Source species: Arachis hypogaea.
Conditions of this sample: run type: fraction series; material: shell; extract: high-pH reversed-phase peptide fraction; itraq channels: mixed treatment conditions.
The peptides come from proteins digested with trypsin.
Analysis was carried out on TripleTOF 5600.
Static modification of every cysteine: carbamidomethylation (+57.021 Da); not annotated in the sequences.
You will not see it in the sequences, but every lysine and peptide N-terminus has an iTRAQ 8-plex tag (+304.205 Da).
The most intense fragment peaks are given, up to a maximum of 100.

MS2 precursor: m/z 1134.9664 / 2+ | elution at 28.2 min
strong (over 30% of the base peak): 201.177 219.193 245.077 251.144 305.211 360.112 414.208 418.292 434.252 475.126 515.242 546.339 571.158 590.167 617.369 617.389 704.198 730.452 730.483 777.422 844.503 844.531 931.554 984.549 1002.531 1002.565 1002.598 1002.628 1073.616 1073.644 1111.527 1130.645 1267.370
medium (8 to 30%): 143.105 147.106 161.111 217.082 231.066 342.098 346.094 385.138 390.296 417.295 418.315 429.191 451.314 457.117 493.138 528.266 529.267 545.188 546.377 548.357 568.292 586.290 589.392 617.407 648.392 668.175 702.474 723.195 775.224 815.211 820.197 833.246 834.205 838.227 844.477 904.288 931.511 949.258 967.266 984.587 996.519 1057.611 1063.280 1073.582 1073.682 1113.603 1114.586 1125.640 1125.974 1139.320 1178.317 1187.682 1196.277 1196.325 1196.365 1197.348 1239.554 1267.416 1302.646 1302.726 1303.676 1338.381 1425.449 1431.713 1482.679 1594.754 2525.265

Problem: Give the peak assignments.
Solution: 493.138 -> y4, 723.195 -> y6 +DD, 838.227 -> y7 +D, 967.266 -> y8 +E, 1139.320 -> y10 +GD, 1196.325 -> y11 +G, 1267.370 -> y12 +A, 1425.449 -> y14 +SA, 418.292 -> b1 +L, 617.389 -> b3 +QA, 730.483 -> b4 +L, 844.531 -> b5 +N, 931.554 -> b6 +S, 1002.598 -> b7 +A, 1073.616 -> b8 +A, 1130.645 -> b9 +G, 1187.682 -> b10 +G, 1431.713 -> b12 +DE, 346.094 -> y3-H2O, 475.126 -> y4-H2O, 590.167 -> y5-H2O, 820.197 -> y7-H2O, 949.258 -> y8-H2O, 1178.317 -> y11-H2O, 984.587 -> b7-H2O, 1113.603 -> b9-NH3, 390.296 -> a1, 589.392 -> a3, 1125.974 -> precursor-H2O^2+, 305.211 -> tag ion

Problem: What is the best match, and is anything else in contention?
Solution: LQALNSAAGGDEDDDEDDD - 99%